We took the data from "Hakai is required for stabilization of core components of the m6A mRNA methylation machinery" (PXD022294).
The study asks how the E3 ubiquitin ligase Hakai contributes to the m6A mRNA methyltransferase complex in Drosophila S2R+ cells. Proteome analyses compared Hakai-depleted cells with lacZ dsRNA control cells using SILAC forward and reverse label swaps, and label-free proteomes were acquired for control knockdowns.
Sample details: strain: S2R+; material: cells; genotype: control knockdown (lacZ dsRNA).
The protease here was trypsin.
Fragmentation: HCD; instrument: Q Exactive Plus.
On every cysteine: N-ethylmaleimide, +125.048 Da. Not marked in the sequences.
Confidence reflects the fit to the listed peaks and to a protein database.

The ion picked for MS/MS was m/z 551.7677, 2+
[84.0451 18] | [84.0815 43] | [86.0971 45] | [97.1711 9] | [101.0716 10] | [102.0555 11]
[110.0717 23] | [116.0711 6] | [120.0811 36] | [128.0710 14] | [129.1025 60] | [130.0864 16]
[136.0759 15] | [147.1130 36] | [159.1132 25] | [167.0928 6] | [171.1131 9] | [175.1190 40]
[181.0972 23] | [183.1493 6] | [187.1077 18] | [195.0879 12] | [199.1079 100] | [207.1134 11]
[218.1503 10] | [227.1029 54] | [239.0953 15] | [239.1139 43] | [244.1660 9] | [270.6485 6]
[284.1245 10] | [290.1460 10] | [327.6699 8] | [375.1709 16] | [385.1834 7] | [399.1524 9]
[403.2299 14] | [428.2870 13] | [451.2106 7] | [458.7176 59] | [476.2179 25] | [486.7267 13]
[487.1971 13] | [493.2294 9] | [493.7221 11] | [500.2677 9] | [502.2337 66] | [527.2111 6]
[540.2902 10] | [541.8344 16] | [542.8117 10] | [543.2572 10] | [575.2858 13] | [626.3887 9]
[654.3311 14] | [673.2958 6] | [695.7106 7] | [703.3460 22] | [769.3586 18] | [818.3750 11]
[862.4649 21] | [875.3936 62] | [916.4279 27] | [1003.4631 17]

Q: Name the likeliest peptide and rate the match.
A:
  VSFDNHLDR	99%

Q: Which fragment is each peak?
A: 502.23 y(8)++, 458.72 y(7)++, 86.10 L/I immonium, 175.12 y(1), 120.08 F immonium, 916.43 y(7), 159.11 a(2), 110.07 H immonium, 187.11 b(2), 769.36 y(6), 1003.46 y(8), 654.33 y(5), 403.23 y(3), 493.72 y(8)-NH3++, 543.26 parent-NH3++, 540.29 y(4), 290.15 y(2), 493.23 y(8)-H2O++, 327.67 y(5)++, 385.18 y(6)++, 270.65 y(4)++

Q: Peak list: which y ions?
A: y1, y2, y3, y4, y5, y6, y7 and y8.

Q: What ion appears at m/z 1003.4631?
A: That peak, m/z 1003.4631, is y(8): the last 8 residues (SFDNHLDR), charge 1+.

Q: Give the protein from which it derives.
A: Nuclear pore complex protein Nup154 (Nup154, Q9V463), residues 718 to 726.